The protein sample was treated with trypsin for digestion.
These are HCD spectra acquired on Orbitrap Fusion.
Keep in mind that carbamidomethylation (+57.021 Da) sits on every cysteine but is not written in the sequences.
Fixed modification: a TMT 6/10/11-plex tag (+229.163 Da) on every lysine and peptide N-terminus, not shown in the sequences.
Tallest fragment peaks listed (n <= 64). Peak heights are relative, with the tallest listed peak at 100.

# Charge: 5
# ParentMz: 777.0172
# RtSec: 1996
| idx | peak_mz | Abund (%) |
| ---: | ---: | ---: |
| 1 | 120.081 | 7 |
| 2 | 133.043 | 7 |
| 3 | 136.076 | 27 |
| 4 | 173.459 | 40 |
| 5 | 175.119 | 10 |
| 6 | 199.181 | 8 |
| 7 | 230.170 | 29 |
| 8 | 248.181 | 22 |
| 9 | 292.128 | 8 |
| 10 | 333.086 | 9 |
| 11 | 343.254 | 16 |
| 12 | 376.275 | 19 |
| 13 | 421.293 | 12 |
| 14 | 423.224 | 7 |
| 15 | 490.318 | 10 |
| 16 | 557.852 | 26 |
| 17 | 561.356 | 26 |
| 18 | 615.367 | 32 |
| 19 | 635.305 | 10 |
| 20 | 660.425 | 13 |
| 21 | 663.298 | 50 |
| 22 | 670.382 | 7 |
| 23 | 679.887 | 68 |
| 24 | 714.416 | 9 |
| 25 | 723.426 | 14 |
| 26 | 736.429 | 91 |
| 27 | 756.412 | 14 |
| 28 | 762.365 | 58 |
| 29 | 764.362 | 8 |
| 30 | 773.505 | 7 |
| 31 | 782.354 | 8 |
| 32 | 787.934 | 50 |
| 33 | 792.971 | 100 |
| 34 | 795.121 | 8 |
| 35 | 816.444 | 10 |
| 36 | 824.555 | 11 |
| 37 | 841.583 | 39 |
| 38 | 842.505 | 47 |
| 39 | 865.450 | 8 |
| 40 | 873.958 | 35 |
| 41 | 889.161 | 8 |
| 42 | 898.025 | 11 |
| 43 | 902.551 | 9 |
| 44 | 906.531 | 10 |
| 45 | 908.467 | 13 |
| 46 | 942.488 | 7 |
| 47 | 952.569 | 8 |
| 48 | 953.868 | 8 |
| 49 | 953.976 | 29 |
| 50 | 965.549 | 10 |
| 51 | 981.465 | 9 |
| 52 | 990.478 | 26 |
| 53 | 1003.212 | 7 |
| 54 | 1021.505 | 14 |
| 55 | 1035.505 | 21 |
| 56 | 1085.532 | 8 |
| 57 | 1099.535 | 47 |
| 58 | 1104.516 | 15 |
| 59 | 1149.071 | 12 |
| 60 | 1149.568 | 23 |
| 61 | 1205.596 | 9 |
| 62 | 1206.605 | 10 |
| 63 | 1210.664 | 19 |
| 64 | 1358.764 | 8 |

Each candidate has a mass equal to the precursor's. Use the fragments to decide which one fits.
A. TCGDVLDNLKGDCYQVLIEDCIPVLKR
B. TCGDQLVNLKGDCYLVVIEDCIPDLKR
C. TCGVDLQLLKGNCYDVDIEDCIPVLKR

Answer: A

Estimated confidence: secure, 99%
Assigned peaks: 133.043 (immonium C(cam)), 136.076 (immonium Y), 175.119 (y1), 230.170 (cleaved tag), 292.128 (internal YQ), 333.086 (internal CGD), 421.293 (y5 2+), 557.852 (y7 2+), 615.367 (y8 2+), 635.305 (a4), 663.298 (b4), 679.887 (y9 2+), 736.429 (y10 2+), 762.365 (b5), 787.934 (b10 2+), 792.971 (y11 2+), 816.444 (b11 2+), 824.555 (y5-NH3), 841.583 (y5), 842.505 (y12 2+), 865.450 (b12-NH3 2+), 873.958 (b12 2+), 898.025 (y13-NH3 2+), 906.531 (y13 2+), 953.976 (b13 2+), 990.478 (b7), 1035.505 (b14 2+), 1099.535 (b15 2+), 1104.516 (b8), 1149.071 (b16 2+), 1149.568 (b16 2+ iso1), 1358.764 (y9)